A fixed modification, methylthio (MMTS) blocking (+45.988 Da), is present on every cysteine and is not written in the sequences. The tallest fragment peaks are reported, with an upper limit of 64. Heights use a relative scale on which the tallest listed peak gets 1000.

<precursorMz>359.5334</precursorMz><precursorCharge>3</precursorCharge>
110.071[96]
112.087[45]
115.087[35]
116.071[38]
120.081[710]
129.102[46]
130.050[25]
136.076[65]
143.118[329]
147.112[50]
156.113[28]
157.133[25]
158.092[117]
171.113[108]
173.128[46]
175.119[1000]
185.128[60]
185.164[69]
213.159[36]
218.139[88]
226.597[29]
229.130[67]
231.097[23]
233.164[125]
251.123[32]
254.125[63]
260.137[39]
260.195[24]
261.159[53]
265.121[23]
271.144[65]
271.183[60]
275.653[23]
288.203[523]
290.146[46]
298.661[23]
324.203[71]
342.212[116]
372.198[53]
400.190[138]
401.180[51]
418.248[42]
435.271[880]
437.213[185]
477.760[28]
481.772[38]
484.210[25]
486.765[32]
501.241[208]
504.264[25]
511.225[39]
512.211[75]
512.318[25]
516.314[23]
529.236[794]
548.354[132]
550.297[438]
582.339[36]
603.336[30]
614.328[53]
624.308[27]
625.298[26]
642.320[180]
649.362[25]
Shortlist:
* NREELFLR 0.99
Modifications: none
Bond coverage: 6 of 7
Protein: Phospholipid-transporting ATPase (Atp11c, D3ZFC5)
Location: 457-464
Protein's organism: Rattus norvegicus
Measured neutral mass: 1075.578 Da
Stretches of unproven order: R2-E3
Peak assignments: 175.119: y(1)+; 435.271: y(3)+; 529.236: b(4)+; 120.081: Imm-F; 288.203: y(2)+; 501.241: a(4)+; 642.320: b(5)+; 400.190: b(3)+; 548.354: y(4)+; 233.164: int. LF-CO; 158.092: y(1)-NH3+; 218.139: y(3)++; 512.211: b(4)-NH3+; 254.125: b(2)-NH3+; 614.328: a(5)+; 372.198: a(3)+; 261.159: int. LF; 112.087: Imm-R-NH3; 418.248: y(3)-NH3+; 511.225: b(4)-H2O+; 481.772: y(7)++; 624.308: b(5)-H2O+; 625.298: b(5)-NH3+; 265.121: b(4)++

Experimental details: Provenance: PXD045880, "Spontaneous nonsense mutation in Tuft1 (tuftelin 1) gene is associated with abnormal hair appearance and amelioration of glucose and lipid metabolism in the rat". Sampled organism(s): Rattus norvegicus. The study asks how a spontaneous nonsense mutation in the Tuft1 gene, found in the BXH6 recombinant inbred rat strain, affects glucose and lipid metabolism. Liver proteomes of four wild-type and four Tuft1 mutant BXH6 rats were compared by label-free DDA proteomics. Sample conditions: strain: BXH6 recombinant inbred; material: liver; genotype: Tuft1 nonsense mutant. Proteolysis: trypsin. The measurements used Orbitrap Exploris 480 as the mass spectrometer and HCD for fragmentation.